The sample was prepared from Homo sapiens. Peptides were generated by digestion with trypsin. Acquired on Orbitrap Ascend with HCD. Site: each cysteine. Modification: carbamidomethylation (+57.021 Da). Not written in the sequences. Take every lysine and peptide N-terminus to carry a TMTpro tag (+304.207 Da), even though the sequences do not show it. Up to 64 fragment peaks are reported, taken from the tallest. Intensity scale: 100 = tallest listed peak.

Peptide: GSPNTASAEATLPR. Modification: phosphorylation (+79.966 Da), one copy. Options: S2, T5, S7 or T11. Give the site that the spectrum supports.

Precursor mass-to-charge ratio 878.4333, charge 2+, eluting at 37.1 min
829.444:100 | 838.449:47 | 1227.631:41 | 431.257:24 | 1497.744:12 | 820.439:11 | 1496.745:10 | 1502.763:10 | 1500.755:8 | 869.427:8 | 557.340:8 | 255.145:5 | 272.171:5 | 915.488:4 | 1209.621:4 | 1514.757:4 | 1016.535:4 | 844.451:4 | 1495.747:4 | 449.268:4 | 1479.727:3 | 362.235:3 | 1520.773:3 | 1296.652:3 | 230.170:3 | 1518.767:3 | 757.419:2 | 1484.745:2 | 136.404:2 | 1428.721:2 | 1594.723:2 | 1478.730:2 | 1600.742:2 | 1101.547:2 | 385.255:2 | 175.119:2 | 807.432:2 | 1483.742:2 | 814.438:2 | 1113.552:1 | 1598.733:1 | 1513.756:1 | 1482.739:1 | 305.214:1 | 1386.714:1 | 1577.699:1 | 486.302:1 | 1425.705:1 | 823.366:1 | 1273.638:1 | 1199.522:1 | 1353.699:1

Fits S2, not T5: y10 at 1016.535 and y12 at 1227.631. Judged by y9 at 915.488, y10 at 1016.535 and y12 at 1227.631, the fit is to S2 and not to S7. A modification at S2 accounts for y5 at 557.340, y9 at 915.488 and y12 at 1227.631, whereas one at T11 does not. The residue carrying it is S2: GS(+79.97)PNTASAEATLPR.

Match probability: 0.99
Marked peaks: y1 at 175.119; y2 at 272.171; y3 at 385.255; y4 at 486.302; y5 at 557.340; y7 at 757.419; y8 at 844.451; y9 at 915.488; y10 at 1016.535; y12 at 1227.631; b1 at 362.235; b9 at 1199.522; y2-NH3 at 255.145; y11-NH3 at 1113.552; y12-H2O at 1209.621; y13-H3PO4 at 1296.652; b2-H3PO4 at 431.257; b5-H2O at 823.366; b6-H3PO4 at 814.438; b9-H3PO4 at 1101.547; b11-H3PO4 at 1273.638; b12-H3PO4 at 1386.714; precursor-H3PO4++ at 829.444; precursor-H2O++ at 869.427; cleaved tag at 305.214